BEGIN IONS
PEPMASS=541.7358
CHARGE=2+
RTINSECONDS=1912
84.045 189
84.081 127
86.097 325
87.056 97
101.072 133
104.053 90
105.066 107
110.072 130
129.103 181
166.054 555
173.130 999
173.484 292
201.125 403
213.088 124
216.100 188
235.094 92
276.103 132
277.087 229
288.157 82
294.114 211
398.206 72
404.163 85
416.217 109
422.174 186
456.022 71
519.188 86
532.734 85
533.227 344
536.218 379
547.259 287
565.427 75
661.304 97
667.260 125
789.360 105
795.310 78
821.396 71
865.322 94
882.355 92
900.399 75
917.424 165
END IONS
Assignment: SLSQMNQQM[Oxidation]
Match probability: 0.99
Theoretical neutral mass: 1081.4532 Da
Mass error: +3.5 ppm
Matched intensity: 82%
Order taken from the database: S1-L2
Fragment assignments: 84.045 is imm. Q-NH3, 86.097 is imm. L/I, 87.056 is imm. N, 101.072 is imm. Q, 104.053 is imm. M, 166.054 is y1, 173.130 is a2, 201.125 is b2, 216.100 is SQ internal, 276.103 is y2-H2O, 277.087 is y2-NH3, 288.157 is b3, 294.114 is y2, 398.206 is b4-H2O, 404.163 is y3-H2O, 416.217 is b4, 422.174 is y3, 519.188 is y4-NH3, 532.734 is precursor-H2O++, 533.227 is precursor-NH3++, 536.218 is y4, 547.259 is b5, 661.304 is b6, 667.260 is y5, 789.360 is b7, 865.322 is y7-NH3, 882.355 is y7, 900.399 is b8-NH3, 917.424 is b8

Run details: Taxonomy: Homo sapiens. Experimental condition: run type: fraction series; strain: SK-N-MC expressing HLA-A*02:01; material: cells; health: Ewing sarcoma; treatment: interferon gamma; dose: 100 IU/mL; time: 24 h; extract: HLA class I peptides (bb7.2 immunoprecipitation); fraction: 2. The spectra come from peptides that were not subjected to protease digestion. Data were collected with HCD fragmentation on Orbitrap Fusion.